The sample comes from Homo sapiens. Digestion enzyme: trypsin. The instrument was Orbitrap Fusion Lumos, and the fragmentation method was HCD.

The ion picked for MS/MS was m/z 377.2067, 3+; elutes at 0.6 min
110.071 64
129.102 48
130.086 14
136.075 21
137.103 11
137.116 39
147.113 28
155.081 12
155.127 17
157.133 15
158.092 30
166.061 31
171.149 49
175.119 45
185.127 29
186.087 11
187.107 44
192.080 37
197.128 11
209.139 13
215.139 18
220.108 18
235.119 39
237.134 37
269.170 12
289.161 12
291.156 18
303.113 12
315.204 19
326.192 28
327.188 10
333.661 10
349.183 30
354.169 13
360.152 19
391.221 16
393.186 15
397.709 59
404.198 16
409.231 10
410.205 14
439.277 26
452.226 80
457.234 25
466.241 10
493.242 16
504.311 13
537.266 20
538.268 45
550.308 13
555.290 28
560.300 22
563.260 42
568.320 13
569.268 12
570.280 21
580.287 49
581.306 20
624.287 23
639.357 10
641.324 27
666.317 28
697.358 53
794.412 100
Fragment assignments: 147.11: y1 +K, 404.20: y3 +PC(cam), 560.30: y4 +R, 697.36: y5 +H, 349.18: y5^2, 794.41: y6 +P, 397.71: y6^2, 466.24: y7^2 +H, 129.10: y1-H2O, 130.09: y1-NH3, 171.15: a2, 391.22: int. PHR, 110.07: imm. H
Leading candidate: VVHPHRPC(cam)K [99%]
Modified residues: carbamidomethylation on C8
Elemental formula: C49H80N18O11S
Calculated monoisotopic mass: 1128.5975 Da
Mass error: +0.7 ppm
Share of listed intensity explained: 30%
Cleavages seen: 6 of 8
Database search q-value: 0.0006
From protein: Unconventional myosin-Ic (MYO1C, O00159)
Protein positions: 16-24
Organism: Homo sapiens
Observed mass: 1128.598 Da
Order not shown by the fragments: P7-C8